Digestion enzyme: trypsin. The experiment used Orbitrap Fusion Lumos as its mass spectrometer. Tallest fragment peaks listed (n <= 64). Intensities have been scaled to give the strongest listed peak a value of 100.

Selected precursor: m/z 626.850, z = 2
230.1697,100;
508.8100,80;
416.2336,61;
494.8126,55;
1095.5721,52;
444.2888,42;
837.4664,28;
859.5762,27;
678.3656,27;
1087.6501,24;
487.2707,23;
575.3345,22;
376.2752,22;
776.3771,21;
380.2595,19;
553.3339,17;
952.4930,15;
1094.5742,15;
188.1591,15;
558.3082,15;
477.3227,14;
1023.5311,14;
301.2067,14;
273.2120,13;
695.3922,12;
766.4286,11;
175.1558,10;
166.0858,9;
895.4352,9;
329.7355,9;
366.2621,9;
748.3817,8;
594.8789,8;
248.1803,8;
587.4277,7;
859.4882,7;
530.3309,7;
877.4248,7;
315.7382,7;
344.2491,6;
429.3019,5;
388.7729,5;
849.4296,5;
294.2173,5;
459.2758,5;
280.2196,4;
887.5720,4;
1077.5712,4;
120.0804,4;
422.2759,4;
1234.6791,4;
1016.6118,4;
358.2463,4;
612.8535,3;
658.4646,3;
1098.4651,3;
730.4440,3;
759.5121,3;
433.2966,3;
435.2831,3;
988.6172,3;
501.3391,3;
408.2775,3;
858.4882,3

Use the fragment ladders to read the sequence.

The precursor m/z of 626.850 at charge 2+ translates to a neutral mass of 1251.685 Da.

From a start of water plus a proton (19.018), the y ions read from the C-terminal end:
y1 376.2752: +357.2574 = K(+229.16)
y2 477.3227: +101.0475 = T
y(n) 695.3922: +218.0695 = a gap consistent with A + M(+15.99), or M + S
y(n) 766.4286: +71.0364 = A
y(n) 837.4664: +71.0378 = A
y(n) 952.4930: +115.0266 = D
From the end of the y ladder to the whole peptide (MH+): 300.20 = A with the terminal +229.16

Stepping through the b ions from the N-terminus, beginning from a proton (1.007):
b1 301.2067: +300.1994 = A with the terminal +229.16
b2 416.2336: +115.0269 = D
b3 487.2707: +71.0371 = A
b4 558.3082: +71.0375 = A
b(n) 776.3771: +218.0689 = a gap consistent with A + M(+15.99), or M + S
b(n) 877.4248: +101.0477 = T
Going from the last b ion to the whole peptide (MH+ minus water): 357.26 = K(+229.16)

So far the sequence reads (tmt)-ADAA{218.0689}TK(tmt), with masses in place of the unread parts.

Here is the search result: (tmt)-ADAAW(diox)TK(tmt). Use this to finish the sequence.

- W(diox): calculated 218.069, observed 218.0689
The whole peptide comes to 1251.686 Da, against 1251.685 measured.

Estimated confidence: highly likely
Annotation: {"230.17": "tag ion", "273.21": "a1", "301.21": "b1", "376.28": "y1", "416.23": "b2", "459.28": "a3", "477.32": "y2", "487.27": "b3", "558.31": "b4", "678.37": "y3-NH3", "695.39": "y3", "748.38": "a5", "766.43": "y4", "776.38": "b5", "837.47": "y5", "849.43": "a6", "877.42": "b6", "952.49": "y6"}